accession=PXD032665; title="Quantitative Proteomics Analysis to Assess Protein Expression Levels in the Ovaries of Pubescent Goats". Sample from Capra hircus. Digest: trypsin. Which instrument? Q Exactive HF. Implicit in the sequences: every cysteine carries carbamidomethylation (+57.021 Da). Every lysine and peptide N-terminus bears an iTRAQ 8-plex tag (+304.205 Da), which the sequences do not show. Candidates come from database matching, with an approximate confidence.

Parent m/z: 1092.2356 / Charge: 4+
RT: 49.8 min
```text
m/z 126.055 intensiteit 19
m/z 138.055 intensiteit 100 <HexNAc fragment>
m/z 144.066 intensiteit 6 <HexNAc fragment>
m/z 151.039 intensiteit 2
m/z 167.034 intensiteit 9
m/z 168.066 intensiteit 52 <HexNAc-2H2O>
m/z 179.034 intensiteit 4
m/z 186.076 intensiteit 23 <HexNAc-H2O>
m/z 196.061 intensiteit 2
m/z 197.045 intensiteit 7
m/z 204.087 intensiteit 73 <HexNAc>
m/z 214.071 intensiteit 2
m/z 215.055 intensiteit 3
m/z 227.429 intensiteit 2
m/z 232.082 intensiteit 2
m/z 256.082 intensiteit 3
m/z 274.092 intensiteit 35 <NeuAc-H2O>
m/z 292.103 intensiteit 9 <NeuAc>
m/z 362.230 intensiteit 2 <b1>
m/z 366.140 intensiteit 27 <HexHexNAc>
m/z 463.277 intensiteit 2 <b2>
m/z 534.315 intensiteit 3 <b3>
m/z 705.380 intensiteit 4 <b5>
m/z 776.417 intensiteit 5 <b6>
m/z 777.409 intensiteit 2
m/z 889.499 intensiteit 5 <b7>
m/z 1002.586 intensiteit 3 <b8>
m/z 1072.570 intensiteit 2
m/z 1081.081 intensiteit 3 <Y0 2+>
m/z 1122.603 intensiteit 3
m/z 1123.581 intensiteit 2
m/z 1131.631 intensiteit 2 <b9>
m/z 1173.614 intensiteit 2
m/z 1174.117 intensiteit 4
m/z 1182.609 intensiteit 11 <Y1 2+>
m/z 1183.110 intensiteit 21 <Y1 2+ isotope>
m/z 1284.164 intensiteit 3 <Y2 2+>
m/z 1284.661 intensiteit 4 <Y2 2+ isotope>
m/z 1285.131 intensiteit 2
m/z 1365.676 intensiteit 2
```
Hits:
  GTAGNALIEGASQLVGEN[Glycan:HexNAc4Hex5NeuAc2]R (fairly confident)
Modified residues: an N-glycan of composition HexNAc4Hex5NeuAc2 on N18
Theoretical neutral mass: 4364.9166 Da
Mass error: -0.8 ppm
Share of listed intensity explained: 84%
Bonds covered: 8 of 18
Measured neutral mass: 4364.913 Da